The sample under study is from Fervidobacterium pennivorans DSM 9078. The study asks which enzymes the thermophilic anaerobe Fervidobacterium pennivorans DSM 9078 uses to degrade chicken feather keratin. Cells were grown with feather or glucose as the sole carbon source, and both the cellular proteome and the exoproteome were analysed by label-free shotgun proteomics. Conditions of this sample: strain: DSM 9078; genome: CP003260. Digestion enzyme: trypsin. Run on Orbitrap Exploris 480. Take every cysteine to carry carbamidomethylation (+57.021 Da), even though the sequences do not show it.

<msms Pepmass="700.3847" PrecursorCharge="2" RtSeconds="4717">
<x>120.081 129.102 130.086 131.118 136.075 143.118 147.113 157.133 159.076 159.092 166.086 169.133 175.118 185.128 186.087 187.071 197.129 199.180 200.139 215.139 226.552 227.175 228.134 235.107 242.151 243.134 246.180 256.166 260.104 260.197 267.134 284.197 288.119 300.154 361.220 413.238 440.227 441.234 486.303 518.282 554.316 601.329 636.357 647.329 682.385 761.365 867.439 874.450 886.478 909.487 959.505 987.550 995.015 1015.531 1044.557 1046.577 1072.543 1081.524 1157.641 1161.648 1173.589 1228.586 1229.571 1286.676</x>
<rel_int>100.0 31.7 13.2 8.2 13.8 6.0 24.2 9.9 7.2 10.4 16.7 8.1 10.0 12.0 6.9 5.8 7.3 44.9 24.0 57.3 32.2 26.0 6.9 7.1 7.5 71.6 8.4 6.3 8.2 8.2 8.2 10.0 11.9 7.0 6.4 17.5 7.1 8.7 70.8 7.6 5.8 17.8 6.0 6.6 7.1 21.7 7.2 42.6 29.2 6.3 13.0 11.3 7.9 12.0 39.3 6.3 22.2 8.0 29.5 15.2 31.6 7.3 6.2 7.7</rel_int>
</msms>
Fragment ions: y1 = 147.113 | y2 = 260.197 | y4 = 518.282 | y5 = 647.329 | y6 = 761.365 | y7 = 874.450 | y9 = 1044.557 | y10 = 1157.641 | y11 = 1286.676 | b2 = 243.134 | b4 = 413.238 | y1-H2O = 129.102 | y1-NH3 = 130.086 | a2 = 215.139 | internal LGI = 284.197 | internal ELG = 300.154
Likeliest peptide: IELGILNEEELK (very strong)
Modifications: none | Elemental formula: C62H106N14O22 | Calculated mass: 1398.7606 Da | Precursor error: -4.1 ppm | Intensity explained: 35% | Backbone bonds with an ion: 10 of 11 | From protein: tRNA threonylcarbamoyladenosine biosynthesis protein TsaE (Ferpe_0207, H9UA15) | Protein positions: 9-20 | Organism: Fervidobacterium pennivorans | Observed mass: 1398.755 Da | Residues the ladder does not order: none
Another precursor seems to contribute: LLTGEWVDPITR, 2+, precursor 700.38. Ions: y1 = 175.118 | b2 = 227.175 | y4 = 486.303 | y5 = 601.329 | y7 = 886.478 | y9 = 1072.543 | y10 = 1173.589